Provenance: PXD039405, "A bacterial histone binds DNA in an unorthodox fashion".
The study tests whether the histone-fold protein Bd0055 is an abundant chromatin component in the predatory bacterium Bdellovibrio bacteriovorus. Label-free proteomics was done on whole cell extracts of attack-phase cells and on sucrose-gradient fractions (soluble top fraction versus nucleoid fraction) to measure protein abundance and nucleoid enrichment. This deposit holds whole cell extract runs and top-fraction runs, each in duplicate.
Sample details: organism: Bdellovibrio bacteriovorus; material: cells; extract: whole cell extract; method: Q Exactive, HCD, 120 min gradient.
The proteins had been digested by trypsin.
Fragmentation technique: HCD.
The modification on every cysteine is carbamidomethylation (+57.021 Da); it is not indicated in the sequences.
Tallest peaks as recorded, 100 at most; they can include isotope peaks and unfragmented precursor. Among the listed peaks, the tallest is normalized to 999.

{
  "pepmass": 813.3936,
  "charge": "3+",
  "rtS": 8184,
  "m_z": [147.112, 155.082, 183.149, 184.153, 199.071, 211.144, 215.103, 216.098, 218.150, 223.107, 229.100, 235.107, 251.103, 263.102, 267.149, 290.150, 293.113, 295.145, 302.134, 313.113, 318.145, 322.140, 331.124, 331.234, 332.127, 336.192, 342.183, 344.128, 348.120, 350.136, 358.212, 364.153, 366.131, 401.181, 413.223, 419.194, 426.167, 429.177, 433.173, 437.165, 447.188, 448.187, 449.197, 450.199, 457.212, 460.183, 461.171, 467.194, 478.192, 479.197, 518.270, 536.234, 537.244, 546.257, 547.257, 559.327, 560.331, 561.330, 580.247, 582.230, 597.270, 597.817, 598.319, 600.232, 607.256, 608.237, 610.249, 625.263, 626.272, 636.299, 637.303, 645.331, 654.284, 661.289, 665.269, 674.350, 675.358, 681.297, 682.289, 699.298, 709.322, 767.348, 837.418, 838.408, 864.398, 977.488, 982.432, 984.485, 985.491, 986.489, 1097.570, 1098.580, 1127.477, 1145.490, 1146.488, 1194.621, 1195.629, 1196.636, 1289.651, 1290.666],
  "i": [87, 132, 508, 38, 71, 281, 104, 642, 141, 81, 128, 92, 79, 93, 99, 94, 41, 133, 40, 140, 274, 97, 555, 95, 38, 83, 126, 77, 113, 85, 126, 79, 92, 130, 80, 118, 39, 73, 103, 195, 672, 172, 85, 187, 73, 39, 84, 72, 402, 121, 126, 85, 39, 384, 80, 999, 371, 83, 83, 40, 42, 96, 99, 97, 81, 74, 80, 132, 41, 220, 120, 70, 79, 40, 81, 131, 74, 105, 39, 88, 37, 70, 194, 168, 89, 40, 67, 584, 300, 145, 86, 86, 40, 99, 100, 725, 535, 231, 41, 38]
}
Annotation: 147.112 y1 +K, 218.150 y2 +A, 331.234 y3 +I, 559.327 y5 +PM, 674.350 y6 +D, 837.418 y7 +Y, 984.485 y8 +F, 1097.570 y9 +I, 1194.621 y10 +P, 597.817 y10++, 215.103 b2 +VD, 302.134 b3 +S, 536.234 b5 +YA, 699.298 b6 +Y, 1145.490 b10, 447.188 b4-H2O, 1127.477 b10-H2O, 318.145 internal YPG, 322.140 internal SYA, 342.183 internal PMI, 344.128 internal DPM, 348.120 internal DSY-H2O, 350.136 internal GYE, 358.212 internal PIF, 366.131 internal DSY, 413.223 internal PMIA, 426.167 internal FYD, 437.165 internal DSYA, 457.212 internal DPMI, 546.257 internal PGYEV, 636.299 internal PIFYD, 448.187 b4-H2O isotope, 547.257 internal PGYEV isotope, 560.331 y5 isotope, 561.330 y5 2nd isotope, 598.319 y10++ isotope, 637.303 internal PIFYD isotope, 675.358 y6 isotope, 985.491 y8 isotope, 986.489 y8 2nd isotope, 1098.580 y9 isotope, 1146.488 b10 isotope, 1195.629 y10 isotope, 1196.636 y10 2nd isotope
Putative peptide: VDSYAYPGYEVPIFYDPMIAK
Posterior probability: 99%
Mods: none
Formula: C117H164N22O33S
Explained intensity: 57%
Backbone bonds with an ion: 14 of 20
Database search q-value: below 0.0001
Stretches of unproven order: V1-D2, Y4-A5, P7-E10, P17-M18